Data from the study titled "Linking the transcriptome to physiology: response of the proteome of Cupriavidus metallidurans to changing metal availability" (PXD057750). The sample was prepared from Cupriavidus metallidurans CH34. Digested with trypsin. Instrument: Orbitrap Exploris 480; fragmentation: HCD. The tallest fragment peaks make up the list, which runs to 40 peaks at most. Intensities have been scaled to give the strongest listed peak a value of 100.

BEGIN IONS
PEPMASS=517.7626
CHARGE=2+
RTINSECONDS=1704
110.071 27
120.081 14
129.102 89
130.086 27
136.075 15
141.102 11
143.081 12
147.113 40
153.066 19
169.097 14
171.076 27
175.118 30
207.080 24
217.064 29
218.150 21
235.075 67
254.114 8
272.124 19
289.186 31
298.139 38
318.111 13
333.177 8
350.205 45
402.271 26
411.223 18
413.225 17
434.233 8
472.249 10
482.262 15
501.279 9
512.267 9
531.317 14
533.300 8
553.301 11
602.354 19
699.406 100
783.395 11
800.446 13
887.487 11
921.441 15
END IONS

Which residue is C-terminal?
Lysine, K.

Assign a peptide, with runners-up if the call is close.
M(ox)STPAEIAAK
ID confidence: near certain

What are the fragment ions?
y7 at 699.41 | y1-18 at 129.10 | b2 at 235.08 | y7^2 at 350.21 | y1 at 147.11 | PAE internal at 298.14 | y3 at 289.19 | b2-18 at 217.06 | b2-64 at 171.08 | y1-17 at 130.09 | y4 at 402.27 | a2 at 207.08 | y2 at 218.15 | y6 at 602.35 | b3-64 at 272.12 | PAEI internal at 411.22 | PAEIA internal at 482.26 | PA internal at 169.10 | y5 at 531.32 | y8 at 800.45 | b3-18 at 318.11 | AA internal at 143.08 | PAEIAA internal at 553.30 | y9 at 887.49 | PA-28 internal at 141.10

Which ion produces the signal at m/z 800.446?
For m/z 800.446, the assignment is y8: the last 8 residues (TPAEIAAK), charge 1+.

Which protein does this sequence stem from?
Small ribosomal subunit protein uS5 (rpsE, Q1LI54), residues 153 to 162.